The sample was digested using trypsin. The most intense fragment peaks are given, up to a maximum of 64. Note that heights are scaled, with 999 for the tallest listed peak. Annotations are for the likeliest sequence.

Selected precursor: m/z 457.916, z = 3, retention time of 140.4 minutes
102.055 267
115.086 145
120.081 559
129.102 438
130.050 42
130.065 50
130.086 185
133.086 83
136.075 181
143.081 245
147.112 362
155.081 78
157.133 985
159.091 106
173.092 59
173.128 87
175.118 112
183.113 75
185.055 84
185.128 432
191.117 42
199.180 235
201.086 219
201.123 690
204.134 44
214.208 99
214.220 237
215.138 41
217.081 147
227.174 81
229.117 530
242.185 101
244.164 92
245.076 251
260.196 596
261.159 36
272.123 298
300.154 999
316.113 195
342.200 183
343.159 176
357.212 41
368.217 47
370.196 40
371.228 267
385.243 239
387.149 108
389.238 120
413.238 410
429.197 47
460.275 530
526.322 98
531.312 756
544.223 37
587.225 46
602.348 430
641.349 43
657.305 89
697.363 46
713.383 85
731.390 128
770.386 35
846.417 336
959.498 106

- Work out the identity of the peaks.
  * 147.11 = y(1)+ +K
* 260.20 = y(2)+ +L
* 389.24 = y(3)+ +E
* 460.28 = y(4)+ +A
* 531.31 = y(5)+ +A
* 602.35 = y(6)+ +A
* 731.39 = y(7)+ +E
* 846.42 = y(8)+ +D
* 959.50 = y(9)+ +I
* 185.13 = b(2)+ +AI
* 300.15 = b(3)+ +D
* 413.24 = b(4)+ +L
* 526.32 = b(5)+ +I
* 641.35 = b(6)+ +D
* 770.39 = b(7)+ +E
* 129.10 = y(1)-H2O+
* 130.09 = y(1)-NH3+
* 242.19 = y(2)-H2O+
* 371.23 = y(3)-H2O+
* 713.38 = y(7)-H2O+
* 157.13 = a(2)+
* 385.24 = a(4)+
* 115.09 = int. AA-CO
* 143.08 = int. AA
* 173.09 = int. EA-CO
* 199.18 = int. LI-CO
* 201.09 = int. EA
* 201.12 = int. ID-CO
* 217.08 = int. DE-CO
* 227.17 = int. LI
* 229.12 = int. ID
* 245.08 = int. DE
* 272.12 = int. EAA
* 316.11 = int. DEA
* 342.20 = int. IDL
* 343.16 = int. EAAA
* 387.15 = int. DEAA
* 429.20 = int. IDEA
* 102.06 = imm(E)

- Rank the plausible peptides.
  1. AIDLIDEAAAELK | 0.99

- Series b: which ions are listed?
  b2, b3, b4, b5, b6 and b7.